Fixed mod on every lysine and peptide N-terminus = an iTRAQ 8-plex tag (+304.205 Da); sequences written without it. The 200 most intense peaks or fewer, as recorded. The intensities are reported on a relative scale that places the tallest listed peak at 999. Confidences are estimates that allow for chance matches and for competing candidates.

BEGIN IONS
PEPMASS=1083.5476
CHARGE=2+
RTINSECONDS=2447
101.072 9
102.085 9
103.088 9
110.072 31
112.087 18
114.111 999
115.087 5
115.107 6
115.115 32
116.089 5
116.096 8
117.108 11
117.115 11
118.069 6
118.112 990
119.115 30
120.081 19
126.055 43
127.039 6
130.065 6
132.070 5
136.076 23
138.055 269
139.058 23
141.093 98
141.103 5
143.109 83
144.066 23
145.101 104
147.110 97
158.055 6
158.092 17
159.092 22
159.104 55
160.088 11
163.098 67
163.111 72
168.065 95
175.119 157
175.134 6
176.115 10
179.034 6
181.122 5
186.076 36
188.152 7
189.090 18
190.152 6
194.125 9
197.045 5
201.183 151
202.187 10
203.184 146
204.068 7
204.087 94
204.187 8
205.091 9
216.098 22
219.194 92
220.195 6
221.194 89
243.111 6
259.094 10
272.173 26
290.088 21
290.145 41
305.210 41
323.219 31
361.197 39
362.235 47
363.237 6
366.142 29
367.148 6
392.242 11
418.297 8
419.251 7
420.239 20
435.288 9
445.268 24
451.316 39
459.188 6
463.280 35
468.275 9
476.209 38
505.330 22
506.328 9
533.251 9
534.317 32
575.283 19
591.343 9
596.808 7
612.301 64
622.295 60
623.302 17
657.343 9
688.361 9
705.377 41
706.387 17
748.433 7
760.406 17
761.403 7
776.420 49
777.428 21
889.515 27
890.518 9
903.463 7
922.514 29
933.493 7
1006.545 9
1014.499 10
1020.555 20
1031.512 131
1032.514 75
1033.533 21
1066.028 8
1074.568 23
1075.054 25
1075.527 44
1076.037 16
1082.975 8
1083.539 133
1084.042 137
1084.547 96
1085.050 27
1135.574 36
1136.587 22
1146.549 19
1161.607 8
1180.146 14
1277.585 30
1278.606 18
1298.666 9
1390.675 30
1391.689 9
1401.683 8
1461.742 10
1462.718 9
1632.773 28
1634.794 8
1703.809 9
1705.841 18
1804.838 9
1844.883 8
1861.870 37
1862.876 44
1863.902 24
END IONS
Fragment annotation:
175.119: y_1 +R
290.145: y_2 +N(+0.98)
476.209: y_4 +GE
575.283: y_5 +V
688.361: y_6 +L
903.463: y_8 +SQ
1031.512: y_10 +GA
1146.549: y_11 +D
1277.585: y_12 +M
1390.675: y_13 +L
1632.773: y_16 +GNA
1703.809: y_17 +A
1804.838: y_18 +T
362.235: b_1 +G
463.280: b_2 +T
534.317: b_3 +A
591.343: b_4 +G
705.377: b_5 +N
776.420: b_6 +A
889.515: b_7 +L
1020.555: b_8 +M
1135.574: b_9 +D
158.092: y_1-NH3
459.188: y_4-NH3
1014.499: y_10-NH3
445.268: b_2-H2O
435.288: a_2
748.433: a_6
1083.539: precursor++
216.098: internal-GAS
243.111: internal-AGN
101.072: imm. Q
112.087: imm. R-NH3
114.111: reporter ion
115.107: reporter ion
115.115: reporter ion
117.108: reporter ion
117.115: reporter ion
118.112: reporter ion
119.115: reporter ion
363.237: b_1 13C
706.387: b_5 13C
777.428: b_6 13C
890.518: b_7 13C
1032.514: y_10 13C
1084.042: precursor++ 13C
1084.547: precursor++ 13C2
1085.050: precursor++ 13C3
1136.587: b_9 13C
1391.689: y_13 13C
First choice: GTAGNALMDGASQLVGEN(+0.98)R
P(correct): 0.90
Formula: C81[13C]7H148N27[15N]O33S
Calculated monoisotopic mass: 2165.0690 Da
Precursor error: +5.4 ppm
Cleavages seen: 15 of 18
Observed mass: 2165.081 Da
Order taken from the database: G10-A11, S12-Q13, G16-E17

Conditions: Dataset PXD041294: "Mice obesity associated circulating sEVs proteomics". Sample details: organism: Mus musculus; strain: C57BL/6; material: circulating small extracellular vesicles from blood; extract: ultracentrifugation-purified small extracellular vesicles, tryptic peptides; diet: control diet and high fat diet samples mixed (iTRAQ). The digestion used trypsin. Acquired on Q Exactive.